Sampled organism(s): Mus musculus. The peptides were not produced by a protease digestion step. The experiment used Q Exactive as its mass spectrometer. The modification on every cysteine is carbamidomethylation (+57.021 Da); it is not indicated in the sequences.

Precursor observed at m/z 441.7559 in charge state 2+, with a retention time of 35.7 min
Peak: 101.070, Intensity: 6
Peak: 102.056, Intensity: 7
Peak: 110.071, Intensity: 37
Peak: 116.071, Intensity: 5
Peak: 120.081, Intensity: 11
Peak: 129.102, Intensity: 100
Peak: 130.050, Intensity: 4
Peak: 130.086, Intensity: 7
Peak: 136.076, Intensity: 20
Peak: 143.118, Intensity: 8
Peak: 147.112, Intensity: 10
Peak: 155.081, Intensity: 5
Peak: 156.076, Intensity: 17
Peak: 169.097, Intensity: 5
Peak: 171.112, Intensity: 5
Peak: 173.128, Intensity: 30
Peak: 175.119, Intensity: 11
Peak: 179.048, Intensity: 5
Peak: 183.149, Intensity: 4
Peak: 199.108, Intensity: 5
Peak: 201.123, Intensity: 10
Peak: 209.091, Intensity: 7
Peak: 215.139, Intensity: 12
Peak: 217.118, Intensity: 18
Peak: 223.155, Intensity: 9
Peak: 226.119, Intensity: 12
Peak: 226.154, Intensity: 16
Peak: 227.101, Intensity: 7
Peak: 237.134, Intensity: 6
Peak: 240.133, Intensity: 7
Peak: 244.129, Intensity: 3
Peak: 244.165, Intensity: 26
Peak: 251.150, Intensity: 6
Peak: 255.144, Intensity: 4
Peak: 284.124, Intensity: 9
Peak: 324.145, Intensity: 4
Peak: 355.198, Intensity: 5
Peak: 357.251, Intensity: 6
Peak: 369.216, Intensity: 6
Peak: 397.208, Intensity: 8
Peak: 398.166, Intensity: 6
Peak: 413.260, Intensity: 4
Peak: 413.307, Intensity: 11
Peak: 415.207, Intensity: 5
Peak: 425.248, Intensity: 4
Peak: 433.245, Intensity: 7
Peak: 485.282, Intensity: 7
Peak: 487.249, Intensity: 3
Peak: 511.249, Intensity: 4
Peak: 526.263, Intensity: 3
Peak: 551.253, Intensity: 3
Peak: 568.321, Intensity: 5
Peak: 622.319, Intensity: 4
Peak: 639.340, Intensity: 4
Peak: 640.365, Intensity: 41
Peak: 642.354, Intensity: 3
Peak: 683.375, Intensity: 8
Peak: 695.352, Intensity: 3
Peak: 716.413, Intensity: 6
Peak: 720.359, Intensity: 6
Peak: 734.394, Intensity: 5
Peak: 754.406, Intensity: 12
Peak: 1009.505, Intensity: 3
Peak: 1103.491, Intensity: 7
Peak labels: {"y1": 147.11, "y2": 244.17, "y3": 357.25, "y6": 640.37, "y7": 754.41, "b5": 526.26, "b6": 639.34, "y1-H2O": 129.10, "y1-NH3": 130.09, "y2-H2O": 226.15, "b2-NH3": 226.12, "b6-NH3": 622.32, "p-NH3++": 433.25, "PAD internal": 284.12, "PADL internal": 397.21, "NPAD internal": 398.17}
Peptide call: KNPADLPK - firm
PTMs: none; Chemical formula: C39H67N11O12; Theoretical neutral mass: 881.4971 Da; Mass error: +0.2 ppm; Intensity explained: 42%; Cleavages seen: 5 of 7; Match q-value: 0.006; Protein match: Elongation factor 2 (Eef2, P58252); Position in protein: 512-519; Measured neutral mass: 881.497 Da; Residues the ladder does not order: P3-D5